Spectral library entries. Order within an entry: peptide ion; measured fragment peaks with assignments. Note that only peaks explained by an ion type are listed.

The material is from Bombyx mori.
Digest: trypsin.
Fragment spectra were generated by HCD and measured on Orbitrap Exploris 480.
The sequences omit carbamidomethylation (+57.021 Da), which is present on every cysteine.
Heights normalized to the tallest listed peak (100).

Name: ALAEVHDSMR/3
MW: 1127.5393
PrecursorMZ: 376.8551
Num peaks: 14
157.134 100 a2+
158.093 14 y1-NH3+
175.119 59 y1+
185.129 28 b2+
314.173 7 internal LAE
323.143 75 y5++
372.678 19 y6++
393.192 35 y3+
428.193 12 y7-H2O++
472.719 21 y8++
508.218 56 y4+
645.279 58 y5+
744.346 25 y6+
873.392 8 y7+
Certainty: 99%

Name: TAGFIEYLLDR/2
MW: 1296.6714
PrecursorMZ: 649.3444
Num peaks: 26
136.076 63 imm. Y
145.097 100 a2+
158.093 4 y1-NH3+
173.092 60 b2+
175.119 55 y1+
177.103 19 internal GF-CO
205.098 10 internal GF
212.103 7 b3-H2O+
215.139 8 internal IE-CO
230.114 61 b3+
243.134 22 internal IE
273.121 6 y2-NH3+
276.134 8 internal AGF
290.147 8 y2+
349.188 34 a4+
377.182 14 b4+
386.202 6 y3-NH3+
403.233 12 y3+
406.197 6 internal IEY
516.314 16 y4+
679.379 51 y5+
790.414 9 y6-H2O+
808.422 92 y6+
921.506 74 y7+
1068.576 14 y8+
1125.596 74 y9+
Certainty: 99%

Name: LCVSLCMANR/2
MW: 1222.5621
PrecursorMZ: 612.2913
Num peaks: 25
133.043 10 imm. C(cam)
173.129 3 internal SL-CO
175.119 21 y1+
183.113 5 internal SL-H2O
201.124 4 internal SL
232.112 22 internal CV-CO
246.127 18 a2+
260.107 7 internal CV
272.135 6 y2-NH3+
274.122 58 b2+
289.162 6 y2+
329.128 5 internal CVS-H2O
347.137 4 internal CVS
360.199 7 y3+
361.155 3 internal SLC
373.192 5 b3+
442.214 4 b4-H2O+
491.240 11 y4+
651.272 32 y5+
764.355 22 y6+
834.363 4 y7-NH3+
851.388 100 y7+
933.432 4 y8-NH3+
950.457 83 y8+
1110.487 13 y9+
Certainty: 99%

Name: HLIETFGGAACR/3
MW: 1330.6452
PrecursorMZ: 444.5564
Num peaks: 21
158.093 8 y1-NH3+
175.119 30 y1+
186.087 7 internal GGA
223.156 25 a2+
239.117 7 y4++
251.150 49 b2+
318.123 13 y2-NH3+
335.148 20 y2+
346.224 15 b3-H2O+
364.234 18 b3+
389.160 5 y3-NH3+
406.187 48 y3+
477.225 18 y4+
493.277 19 b4+
534.246 35 y5+
566.328 4 a5+
574.244 5 y6-NH3+
576.315 33 b5-H2O+
591.267 100 y6+
594.327 27 b5+
738.335 9 y7+
Certainty: 99%